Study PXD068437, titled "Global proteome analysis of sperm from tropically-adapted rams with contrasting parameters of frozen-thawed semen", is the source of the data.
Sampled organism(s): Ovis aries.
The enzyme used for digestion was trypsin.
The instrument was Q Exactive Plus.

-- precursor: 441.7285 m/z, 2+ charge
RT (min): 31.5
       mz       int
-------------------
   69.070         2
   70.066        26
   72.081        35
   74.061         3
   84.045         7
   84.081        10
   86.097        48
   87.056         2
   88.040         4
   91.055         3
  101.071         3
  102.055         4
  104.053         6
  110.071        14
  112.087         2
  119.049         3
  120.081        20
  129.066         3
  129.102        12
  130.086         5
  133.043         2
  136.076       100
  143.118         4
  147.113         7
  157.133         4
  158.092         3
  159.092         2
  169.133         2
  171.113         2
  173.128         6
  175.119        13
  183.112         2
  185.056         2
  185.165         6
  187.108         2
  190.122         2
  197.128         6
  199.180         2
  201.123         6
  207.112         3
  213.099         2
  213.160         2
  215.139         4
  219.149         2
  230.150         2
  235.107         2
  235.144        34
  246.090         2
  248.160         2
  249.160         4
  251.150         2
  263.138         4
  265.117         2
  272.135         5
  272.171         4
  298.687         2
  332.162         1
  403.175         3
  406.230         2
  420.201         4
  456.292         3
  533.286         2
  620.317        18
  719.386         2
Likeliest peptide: YVSIMNR (very high, 99%)
Monoisotopic mass: 881.4429 Da
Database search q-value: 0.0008
Observed mass: 881.442 Da
What each peak is: 72.081 (imm. V); 86.097 (imm. L/I); 87.056 (imm. N); 104.053 (imm. M); 112.087 (imm. R-NH3); 136.076 (imm. Y); 158.092 (y_1-NH3); 173.128 (int(SI-CO)); 175.119 (y_1); 183.112 (int(SI-H2O)); 187.108 (int(VS)); 201.123 (int(SI)); 235.144 (a_2); 246.090 (int(MN)); 263.138 (b_2); 272.135 (y_2-NH3); 332.162 (b_3-H2O); 403.175 (y_3-NH3); 420.201 (y_3); 533.286 (y_4); 620.317 (y_5); 719.386 (y_6)